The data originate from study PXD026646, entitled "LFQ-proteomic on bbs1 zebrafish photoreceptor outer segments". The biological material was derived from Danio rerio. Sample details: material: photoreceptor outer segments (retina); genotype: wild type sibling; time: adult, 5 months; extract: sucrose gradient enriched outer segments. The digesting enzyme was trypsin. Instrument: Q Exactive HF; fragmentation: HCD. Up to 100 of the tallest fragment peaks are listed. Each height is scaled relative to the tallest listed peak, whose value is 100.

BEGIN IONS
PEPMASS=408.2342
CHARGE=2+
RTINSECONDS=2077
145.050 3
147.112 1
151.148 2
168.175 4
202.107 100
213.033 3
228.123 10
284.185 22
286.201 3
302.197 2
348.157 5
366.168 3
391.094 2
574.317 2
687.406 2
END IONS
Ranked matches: {"GALENALK": 0.90}
Elemental formula: C35H62N10O12
Theoretical neutral mass: 814.4549 Da
Precursor error: -1.2 ppm
Intensity explained: 3%
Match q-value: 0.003
Source protein: Prominin 1 b isoform X1 (prom1b, A0AC58H1V2)
Protein positions: 690-697
Organism: Danio rerio
Measured neutral mass: 814.454 Da
Ions assigned: 147.112 (y1) | 574.317 (y5) | 687.406 (y6)